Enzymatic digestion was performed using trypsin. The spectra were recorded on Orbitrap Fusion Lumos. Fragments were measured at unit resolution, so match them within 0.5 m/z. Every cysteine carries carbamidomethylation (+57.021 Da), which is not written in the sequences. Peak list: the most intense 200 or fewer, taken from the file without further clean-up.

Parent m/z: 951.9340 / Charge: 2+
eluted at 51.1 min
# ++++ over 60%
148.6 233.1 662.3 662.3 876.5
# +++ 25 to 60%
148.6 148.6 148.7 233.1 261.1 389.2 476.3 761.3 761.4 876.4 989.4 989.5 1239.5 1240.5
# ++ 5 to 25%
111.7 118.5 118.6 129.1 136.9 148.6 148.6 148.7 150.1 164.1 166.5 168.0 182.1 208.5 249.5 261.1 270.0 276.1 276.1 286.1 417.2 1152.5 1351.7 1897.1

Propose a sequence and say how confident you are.
M[+15.9949]IQM[+15.9949]QSYLDVADNSGAK
Conf.: firm, 99%
Other possibilities: none found

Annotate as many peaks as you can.
476.3 (y5+) | 662.3 (y7+ +AD) | 761.3 (y8+ +V) | 876.5 (y9+ +D) | 989.4 (y10+ +L) | 1152.5 (y11+ +Y) | 1239.5 (y12+ +S) | 261.1 (b2+ +M[+15.9949]I) | 389.2 (b3+ +Q) | 129.1 (y1-H2O+) | 233.1 (a2+) | 1240.5 (y12+ iso1)

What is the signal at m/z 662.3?
m/z: 662.3 | Ion: y7+ | Description: the last 7 residues (ADNSGAK), charge 1+

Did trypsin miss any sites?
No.